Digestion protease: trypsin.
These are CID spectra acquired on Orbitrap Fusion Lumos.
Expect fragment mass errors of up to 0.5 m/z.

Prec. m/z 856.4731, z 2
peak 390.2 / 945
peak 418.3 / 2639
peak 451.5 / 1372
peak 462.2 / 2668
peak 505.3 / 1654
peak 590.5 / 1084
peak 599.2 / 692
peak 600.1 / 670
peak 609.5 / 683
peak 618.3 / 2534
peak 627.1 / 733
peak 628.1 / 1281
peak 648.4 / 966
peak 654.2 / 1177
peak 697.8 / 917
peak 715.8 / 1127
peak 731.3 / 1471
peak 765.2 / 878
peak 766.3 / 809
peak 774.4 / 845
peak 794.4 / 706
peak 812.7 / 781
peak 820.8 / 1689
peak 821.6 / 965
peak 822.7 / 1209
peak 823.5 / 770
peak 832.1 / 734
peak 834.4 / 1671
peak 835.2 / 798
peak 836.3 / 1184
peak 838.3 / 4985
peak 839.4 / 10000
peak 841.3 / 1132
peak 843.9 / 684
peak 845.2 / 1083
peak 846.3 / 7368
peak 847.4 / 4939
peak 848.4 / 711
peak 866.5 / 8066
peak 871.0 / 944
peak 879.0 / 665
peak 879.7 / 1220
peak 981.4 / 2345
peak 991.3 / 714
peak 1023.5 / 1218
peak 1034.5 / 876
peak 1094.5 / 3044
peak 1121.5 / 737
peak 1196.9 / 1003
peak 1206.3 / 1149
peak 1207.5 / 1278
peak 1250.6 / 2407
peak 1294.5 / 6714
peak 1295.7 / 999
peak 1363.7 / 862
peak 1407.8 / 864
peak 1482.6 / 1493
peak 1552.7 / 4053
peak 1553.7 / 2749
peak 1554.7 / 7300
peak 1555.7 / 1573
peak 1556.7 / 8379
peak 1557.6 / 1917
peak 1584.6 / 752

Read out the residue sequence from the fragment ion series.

Precursor at m/z 856.4731 and 2+, hence neutral mass 1710.932 Da.

y series | from C-terminus | start H2O + H+ (19.018):
y? 462.2: +443.2 = a gap of unknown composition
y? 765.2: +303.0 = a gap that could be F + R, or M(+15.99) + R
y? 866.5: +101.3 = T
y? 981.4: +114.9 = D
y? 1094.5: +113.1 = L/I
y? 1207.5: +113.0 = L/I
y? 1294.5: +87.0 = S
Gap from the last y ion to MH+: 417.4 = L/I with the terminal +304.21

The b ions, taken from the N-terminus, build up from a proton (1.007):
b1 418.3: +417.3 = L/I with the terminal +304.21
b2 505.3: +87.0 = S
b3 618.3: +113.0 = L/I
b4 731.3: +113.0 = L/I
b5 846.3: +115.0 = D
b7 1034.5: +188.2 = a gap that could be G + M, or S + T
b8 1121.5: +87.0 = S
b9 1250.6: +129.1 = E
b10 1363.7: +113.1 = L/I
How far from the last b ion to MH+ minus water? 330.2 = a gap of unknown composition

From b 1034.5, y 765.2 and the neutral mass: 86.8 = S

These steps get as far as [TMTpro]-LSLLDTSSEL<330.2>, leaving the gaps open. Each L may be isoleucine.

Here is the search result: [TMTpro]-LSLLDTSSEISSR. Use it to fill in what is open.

- SSR: calculated 330.165, observed 330.2
The peptide's calculated mass is 1710.932 Da.

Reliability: 99%
Fragment annotation: 866.5 [y8], 846.3 [b5], 1294.5 [y12], 1094.5 [y10], 462.2 [y4], 418.3 [b1], 618.3 [b3], 1250.6 [b9], 981.4 [y9], 505.3 [b2], 731.3 [b4], 1207.5 [y11], 590.5 [a3], 1295.7 [y12 isotope], 390.2 [a1], 765.2 [y7], 1034.5 [b7], 1363.7 [b10], 1121.5 [b8]